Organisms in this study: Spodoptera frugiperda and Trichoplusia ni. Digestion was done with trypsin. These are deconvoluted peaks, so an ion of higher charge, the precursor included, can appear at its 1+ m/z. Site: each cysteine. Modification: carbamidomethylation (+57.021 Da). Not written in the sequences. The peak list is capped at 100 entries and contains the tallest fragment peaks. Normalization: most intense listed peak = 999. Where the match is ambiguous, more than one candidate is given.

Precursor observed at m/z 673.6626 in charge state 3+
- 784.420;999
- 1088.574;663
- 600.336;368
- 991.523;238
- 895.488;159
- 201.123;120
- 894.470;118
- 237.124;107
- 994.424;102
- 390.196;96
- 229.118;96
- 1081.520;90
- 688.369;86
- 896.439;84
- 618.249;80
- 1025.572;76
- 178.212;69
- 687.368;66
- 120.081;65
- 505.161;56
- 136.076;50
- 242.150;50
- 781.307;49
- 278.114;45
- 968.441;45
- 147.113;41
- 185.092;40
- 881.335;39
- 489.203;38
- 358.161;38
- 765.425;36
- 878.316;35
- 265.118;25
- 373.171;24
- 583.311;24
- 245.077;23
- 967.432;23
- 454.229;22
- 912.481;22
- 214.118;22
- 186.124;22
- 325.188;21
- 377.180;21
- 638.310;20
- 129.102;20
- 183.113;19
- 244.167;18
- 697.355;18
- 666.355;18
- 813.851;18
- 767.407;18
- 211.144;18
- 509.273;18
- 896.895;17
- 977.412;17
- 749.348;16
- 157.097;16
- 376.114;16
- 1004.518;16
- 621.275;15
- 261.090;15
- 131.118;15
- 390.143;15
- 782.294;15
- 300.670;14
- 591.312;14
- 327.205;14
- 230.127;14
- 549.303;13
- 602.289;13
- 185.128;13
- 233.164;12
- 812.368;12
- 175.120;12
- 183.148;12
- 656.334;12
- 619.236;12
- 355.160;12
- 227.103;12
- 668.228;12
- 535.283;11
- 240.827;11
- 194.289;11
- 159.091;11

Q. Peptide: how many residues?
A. 17 residues in total.

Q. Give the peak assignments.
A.
  129.102 y1-H2O
  136.076 Y immonium
  147.113 y1
  157.097 int(PS-CO)
  183.148 int(PL-CO)
  185.092 int(PS)
  186.124 int(NV-CO)
  201.123 a2
  211.144 int(PL)
  214.118 int(NV)
  229.118 b2
  242.150 int(LQ)
  245.077 int(DE)
  261.090 int(EM)
  278.114 int(YN)
  300.670 y5²⁺
  325.188 int(PLN)
  327.205 int(NVL)
  358.161 b3
  373.171 y3-NH3
  377.180 int(YNV)
  390.196 y3
  454.229 int(PLNE)
  489.203 b4
  505.161 int(DEME)
  509.273 int(PSPLN)
  583.311 y5-NH3
  600.336 y5
  618.249 b5
  687.368 y6
  781.307 b6
  784.420 y7
  878.316 b7-NH3
  894.470 y8-H2O
  912.481 y8
  994.424 b8
  1025.572 y9

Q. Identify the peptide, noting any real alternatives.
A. IDEMEYNVLQPSPLNEK [0.99]

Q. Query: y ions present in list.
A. y1, y3, y5, y6, y7, y8 and y9.